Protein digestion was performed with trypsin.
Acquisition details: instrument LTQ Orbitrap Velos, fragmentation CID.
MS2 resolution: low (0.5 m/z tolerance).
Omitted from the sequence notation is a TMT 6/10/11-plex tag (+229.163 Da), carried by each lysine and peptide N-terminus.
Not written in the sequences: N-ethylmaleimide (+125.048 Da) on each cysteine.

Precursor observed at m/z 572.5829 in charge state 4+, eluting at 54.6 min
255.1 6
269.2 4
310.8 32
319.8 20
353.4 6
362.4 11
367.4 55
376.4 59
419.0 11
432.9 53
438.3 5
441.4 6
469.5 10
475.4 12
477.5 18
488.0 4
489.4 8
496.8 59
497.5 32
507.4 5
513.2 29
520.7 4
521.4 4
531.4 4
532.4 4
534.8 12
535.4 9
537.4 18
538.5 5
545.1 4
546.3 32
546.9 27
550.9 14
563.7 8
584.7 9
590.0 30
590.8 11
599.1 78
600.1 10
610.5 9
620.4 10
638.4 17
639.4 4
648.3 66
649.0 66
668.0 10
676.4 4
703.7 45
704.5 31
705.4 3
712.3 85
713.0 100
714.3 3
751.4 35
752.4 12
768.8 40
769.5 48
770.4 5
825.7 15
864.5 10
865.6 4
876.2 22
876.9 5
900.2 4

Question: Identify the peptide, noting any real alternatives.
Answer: {"HAVTLLQVQDCHVLK": "99%"}

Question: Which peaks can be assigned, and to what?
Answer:
b3++: 269.2
b4++: 319.8
y1: 376.4
b6++ or y8+++: 432.9
b2: 438.3
y9+++: 475.4
y5++: 477.5
b7-H2O++: 488.0
y2: 489.4
b7++: 496.8
y10+++: 513.2
y6++: 534.8
b3: 537.4
b3 isotope: 538.5
b8++: 546.3
y11+++: 550.9
y12+++: 584.7
y7++: 599.1
b9++: 610.5
b4-H2O: 620.4
b4: 638.4
y8++: 648.3
b10++: 668.0
y9++: 712.3
b5: 751.4
b5 isotope: 752.4
y10++: 768.8
y11++: 825.7
b6: 864.5
b6 isotope: 865.6
y12++: 876.2
b13++: 900.2

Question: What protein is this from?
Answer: Large ribosomal subunit protein uL3m (Mrpl3, Q99N95), residues 117 to 131.